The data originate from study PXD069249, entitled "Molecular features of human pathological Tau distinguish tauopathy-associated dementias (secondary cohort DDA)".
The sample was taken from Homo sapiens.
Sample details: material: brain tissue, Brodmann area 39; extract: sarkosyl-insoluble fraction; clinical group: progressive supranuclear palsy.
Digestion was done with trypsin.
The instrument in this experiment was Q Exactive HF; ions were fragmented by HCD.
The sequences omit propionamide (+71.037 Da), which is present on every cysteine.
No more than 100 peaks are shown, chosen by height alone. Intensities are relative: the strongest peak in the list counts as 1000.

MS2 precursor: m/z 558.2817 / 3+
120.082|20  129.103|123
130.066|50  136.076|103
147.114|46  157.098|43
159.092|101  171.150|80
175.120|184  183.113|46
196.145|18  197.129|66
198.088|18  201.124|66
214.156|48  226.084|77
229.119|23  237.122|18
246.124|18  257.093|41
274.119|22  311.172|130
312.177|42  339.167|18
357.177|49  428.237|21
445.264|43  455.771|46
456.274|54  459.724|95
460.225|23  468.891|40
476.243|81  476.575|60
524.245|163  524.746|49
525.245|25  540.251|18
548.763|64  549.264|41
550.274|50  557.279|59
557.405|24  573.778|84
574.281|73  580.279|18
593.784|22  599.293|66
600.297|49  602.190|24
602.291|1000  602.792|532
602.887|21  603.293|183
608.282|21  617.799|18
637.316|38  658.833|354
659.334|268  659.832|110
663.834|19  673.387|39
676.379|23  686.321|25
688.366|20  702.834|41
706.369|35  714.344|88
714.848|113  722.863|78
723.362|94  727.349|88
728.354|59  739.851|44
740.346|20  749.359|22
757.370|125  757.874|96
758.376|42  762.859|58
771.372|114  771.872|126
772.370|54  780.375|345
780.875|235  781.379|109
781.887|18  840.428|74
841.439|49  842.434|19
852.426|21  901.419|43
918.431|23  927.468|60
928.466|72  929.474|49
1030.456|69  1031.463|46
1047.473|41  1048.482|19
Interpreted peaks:
* 175.120 = y1
* 445.264 = y3
* 459.724 = y7++
* 524.245 = y8++
* 573.778 = y9++
* 602.291 = y10++
* 658.833 = y11++
* 722.863 = y12++
* 780.375 = y13++
* 229.119 = b2
* 357.177 = b3
* 428.237 = y3-NH3
* 686.321 = y5-NH3
* 901.419 = y7-NH3
* 1030.456 = y8-NH3
* 714.344 = y12-NH3++
* 771.372 = y13-H2O++
* 339.167 = b3-H2O
* 201.124 = a2
* 129.103 = int GV-CO
* 157.098 = int GV
* 460.225 = y7++ isotope
* 524.746 = y8++ isotope
* 525.245 = y8++ 2nd isotope
* 574.281 = y9++ isotope
* 602.792 = y10++ isotope
* 603.293 = y10++ 2nd isotope
* 659.334 = y11++ isotope
* 659.832 = y11++ 2nd isotope
* 714.848 = y12-NH3++ isotope
* 723.362 = y12++ isotope
* 771.872 = y13-H2O++ isotope
* 772.370 = y13-H2O++ 2nd isotope
* 780.875 = y13++ isotope
* 781.379 = y13++ 2nd isotope
* 781.887 = y13++ 3rd isotope
* 1031.463 = y8-NH3 isotope
Best hit: LS[Formyl]QIGVENTEENRR
Estimated probability: 0.90
Close rivals: n/a
Modifications: formylation on S2; Precursor mass error: +3.4 ppm; Cleavages seen: 9 of 13; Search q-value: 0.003; Source protein: Fructose-bisphosphate aldolase C (ALDOC, P09972); Protein positions: 44-57; Species: Homo sapiens; Observed mass: 1671.823 Da; Order not shown by the fragments: N8-E11, N12-R13